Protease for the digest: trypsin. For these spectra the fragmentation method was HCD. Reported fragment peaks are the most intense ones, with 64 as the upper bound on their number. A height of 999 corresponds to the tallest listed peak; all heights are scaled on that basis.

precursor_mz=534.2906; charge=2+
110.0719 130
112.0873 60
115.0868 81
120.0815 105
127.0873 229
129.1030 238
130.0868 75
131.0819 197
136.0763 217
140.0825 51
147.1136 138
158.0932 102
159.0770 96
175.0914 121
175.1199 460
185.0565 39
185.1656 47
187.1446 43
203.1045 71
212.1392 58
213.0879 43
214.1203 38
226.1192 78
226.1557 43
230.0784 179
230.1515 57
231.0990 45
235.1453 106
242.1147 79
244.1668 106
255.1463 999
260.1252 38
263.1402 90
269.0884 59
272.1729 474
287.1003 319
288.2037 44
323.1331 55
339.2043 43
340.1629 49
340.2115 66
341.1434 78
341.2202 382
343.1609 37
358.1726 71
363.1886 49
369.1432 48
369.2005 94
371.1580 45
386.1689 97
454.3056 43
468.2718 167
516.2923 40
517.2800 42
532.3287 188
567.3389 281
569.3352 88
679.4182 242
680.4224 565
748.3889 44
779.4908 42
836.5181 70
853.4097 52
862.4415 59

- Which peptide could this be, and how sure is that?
  SATEPQLPPK - 0.99

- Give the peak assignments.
  y1 at 147.1136, y2 at 244.1668, y3 at 341.2202, y4 at 454.3056, y6 at 679.4182, y6^2+ at 340.2115, b2 at 159.0770, b3 at 260.1252, y1-18 at 129.1030, y1-17 at 130.0868, y2-18 at 226.1557, b3-18 at 242.1147, b4-18 at 371.1580, a2 at 131.0819

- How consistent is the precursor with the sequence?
  The calculated value is m/z 534.2902, and the resulting error is +0.7 ppm.

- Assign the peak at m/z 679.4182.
  m/z 679.4182 is y6: the last 6 residues (PQLPPK), charge 1+.

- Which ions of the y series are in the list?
  y1, y2, y3, y4 and y6.